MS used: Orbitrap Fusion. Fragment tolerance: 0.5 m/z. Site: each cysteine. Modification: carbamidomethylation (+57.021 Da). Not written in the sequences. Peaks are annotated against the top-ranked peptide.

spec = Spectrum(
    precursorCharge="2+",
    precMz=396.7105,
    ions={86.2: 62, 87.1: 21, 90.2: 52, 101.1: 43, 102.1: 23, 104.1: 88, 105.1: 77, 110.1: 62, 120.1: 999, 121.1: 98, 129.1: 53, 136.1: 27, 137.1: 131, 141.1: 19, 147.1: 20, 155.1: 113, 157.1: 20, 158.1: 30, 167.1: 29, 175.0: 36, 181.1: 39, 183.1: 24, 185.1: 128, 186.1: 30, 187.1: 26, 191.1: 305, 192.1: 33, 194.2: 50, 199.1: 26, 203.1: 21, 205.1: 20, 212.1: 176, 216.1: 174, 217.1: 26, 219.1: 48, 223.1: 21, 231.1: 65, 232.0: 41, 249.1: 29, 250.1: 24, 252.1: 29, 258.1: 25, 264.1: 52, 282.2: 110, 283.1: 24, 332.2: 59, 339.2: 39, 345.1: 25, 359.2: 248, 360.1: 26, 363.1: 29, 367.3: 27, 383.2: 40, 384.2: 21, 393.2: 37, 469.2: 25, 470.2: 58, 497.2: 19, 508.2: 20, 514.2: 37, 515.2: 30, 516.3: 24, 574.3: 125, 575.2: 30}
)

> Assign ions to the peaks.
155.1 -> y1, 212.1 -> y2, 359.2 -> y3, 574.3 -> y5, 219.1 -> b2, 137.1 -> y1-18, 470.2 -> y4-17, 191.1 -> a2, 120.1 -> imm(F), 360.1 -> y3 13C, 575.2 -> y5 13C

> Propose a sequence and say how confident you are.
AFSQFGK(+8)
Conf.: 95%
Alternative assignments: none